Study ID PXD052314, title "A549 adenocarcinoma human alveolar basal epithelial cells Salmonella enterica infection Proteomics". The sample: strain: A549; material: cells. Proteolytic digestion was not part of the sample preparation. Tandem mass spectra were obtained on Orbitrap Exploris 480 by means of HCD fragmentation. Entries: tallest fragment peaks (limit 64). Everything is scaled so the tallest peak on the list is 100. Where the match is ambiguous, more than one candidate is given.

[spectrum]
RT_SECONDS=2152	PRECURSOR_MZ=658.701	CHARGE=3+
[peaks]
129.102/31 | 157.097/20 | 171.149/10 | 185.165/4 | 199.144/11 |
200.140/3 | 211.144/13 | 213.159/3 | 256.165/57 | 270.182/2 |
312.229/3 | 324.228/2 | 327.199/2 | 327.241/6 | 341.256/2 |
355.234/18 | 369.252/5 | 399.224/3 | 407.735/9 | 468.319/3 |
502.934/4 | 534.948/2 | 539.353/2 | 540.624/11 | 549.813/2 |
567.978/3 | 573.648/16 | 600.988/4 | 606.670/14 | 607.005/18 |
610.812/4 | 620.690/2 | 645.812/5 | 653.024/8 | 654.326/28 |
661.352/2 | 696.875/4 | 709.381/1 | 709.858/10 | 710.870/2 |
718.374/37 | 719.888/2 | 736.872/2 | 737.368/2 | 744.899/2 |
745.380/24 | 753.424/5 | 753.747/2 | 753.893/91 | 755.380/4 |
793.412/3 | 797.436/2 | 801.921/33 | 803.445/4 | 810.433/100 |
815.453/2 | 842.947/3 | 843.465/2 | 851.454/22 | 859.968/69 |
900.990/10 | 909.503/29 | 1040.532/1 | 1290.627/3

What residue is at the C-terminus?
Asparagine, written N.

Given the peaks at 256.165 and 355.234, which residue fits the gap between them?
The spacing of 99.069 matches valine (V), whose residue mass is 99.068.

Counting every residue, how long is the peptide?
Length: 17 residues.

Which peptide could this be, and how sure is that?
GVVVLAKSYNEQRIRQN (confidence 99%)

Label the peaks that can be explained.
  129.102 a2
  157.097 b2
  171.149 internal VV-CO
  185.165 internal VL-CO
  199.144 internal VV
  200.140 internal AK
  213.159 internal VL
  256.165 b3
  312.229 internal VVL
  327.241 a4
  355.234 b4
  399.224 y6-NH3(2+)
  407.735 y6(2+)
  468.319 b5
  539.353 b6
  573.648 y14(3+)
  606.670 y15(3+)
  607.005 y15(3+)+i
  610.812 y9(2+)
  645.812 y10-NH3(2+)
  653.024 precursor-NH3(3+)
  654.326 y10(2+)
  709.858 y11-NH3(2+)
  718.374 y11(2+)
  745.380 y12-NH3(2+)
  753.893 y12(2+)
  797.436 y6-NH3
  801.921 y13-NH3(2+)
  810.433 y13(2+)
  851.454 y14-NH3(2+)
  859.968 y14(2+)
  900.990 y15-NH3(2+)
  909.503 y15(2+)
  1040.532 y8-NH3
  1290.627 y10-NH3